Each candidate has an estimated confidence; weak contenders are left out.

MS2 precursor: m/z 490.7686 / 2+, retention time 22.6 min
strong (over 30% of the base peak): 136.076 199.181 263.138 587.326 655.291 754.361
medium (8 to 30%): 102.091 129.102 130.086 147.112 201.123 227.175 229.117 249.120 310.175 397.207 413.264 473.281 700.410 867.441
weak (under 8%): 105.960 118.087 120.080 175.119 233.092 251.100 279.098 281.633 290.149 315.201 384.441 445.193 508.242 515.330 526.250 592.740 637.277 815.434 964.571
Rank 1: LLVEESYK
Match confidence: 50%
Alternatives: ILVEESYK (prob. 50%)
Leucine and isoleucine cannot be told apart here.
Precursor neutral mass: 979.523 Da
Peak annotations (top candidate): 129.102 -> y1-H2O; 130.086 -> y1-NH3; 136.076 -> imm(Y); 147.112 -> y1; 199.181 -> a2; 201.123 -> VE-CO internal; 227.175 -> b2; 229.117 -> VE internal; 233.092 -> SY-H2O internal; 251.100 -> SY internal; 310.175 -> y2; 397.207 -> y3; 445.193 -> VEES internal; 508.242 -> y4-H2O; 526.250 -> y4; 637.277 -> y5-H2O; 655.291 -> y5; 754.361 -> y6; 867.441 -> y7

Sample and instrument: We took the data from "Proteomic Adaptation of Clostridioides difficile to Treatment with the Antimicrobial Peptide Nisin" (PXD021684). Origin (species): Clostridioides difficile 630. Sample conditions: strain: 630Δerm; genotype: wild type; material: cells; medium: brain heart infusion; treatment: none (control, before nisin); time: 0 min; extract: membrane fraction; method: Q Exactive, top10 DDA. Proteins were subjected to digestion with trypsin. Tandem mass spectra were obtained by HCD.